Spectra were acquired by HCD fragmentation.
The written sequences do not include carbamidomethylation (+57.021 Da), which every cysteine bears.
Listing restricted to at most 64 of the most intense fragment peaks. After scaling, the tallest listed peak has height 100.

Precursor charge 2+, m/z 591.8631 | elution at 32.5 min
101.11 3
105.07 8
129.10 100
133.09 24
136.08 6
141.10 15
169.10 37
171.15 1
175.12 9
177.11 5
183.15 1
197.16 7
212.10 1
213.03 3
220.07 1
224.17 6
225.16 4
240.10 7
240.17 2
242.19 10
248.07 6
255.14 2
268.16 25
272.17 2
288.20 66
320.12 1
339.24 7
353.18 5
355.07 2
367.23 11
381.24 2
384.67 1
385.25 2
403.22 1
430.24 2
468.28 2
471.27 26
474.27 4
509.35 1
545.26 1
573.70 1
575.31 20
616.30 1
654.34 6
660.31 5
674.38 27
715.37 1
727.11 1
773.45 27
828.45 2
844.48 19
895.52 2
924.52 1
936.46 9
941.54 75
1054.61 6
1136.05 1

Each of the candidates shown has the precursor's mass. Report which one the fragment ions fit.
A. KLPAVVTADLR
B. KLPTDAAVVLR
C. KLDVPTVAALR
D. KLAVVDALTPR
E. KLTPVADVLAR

(A)
Matching b and y ions: 15 for A, 9 for B, 7 for C, 6 for D and 5 for E.

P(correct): 0.99
Fragment assignments: 175.12 -> y1, 288.20 -> y2, 403.22 -> y3, 474.27 -> y4, 575.31 -> y5, 674.38 -> y6, 773.45 -> y7, 844.48 -> y8, 941.54 -> y9, 471.27 -> y9^2+, 1054.61 -> y10, 242.19 -> b2, 339.24 -> b3, 509.35 -> b5, 895.52 -> b9, 224.17 -> b2-H2O, 225.16 -> b2-NH3, 101.11 -> a1, 141.10 -> internal-PA-CO, 169.10 -> internal-PA, 268.16 -> internal-PAV, 367.23 -> internal-PAVV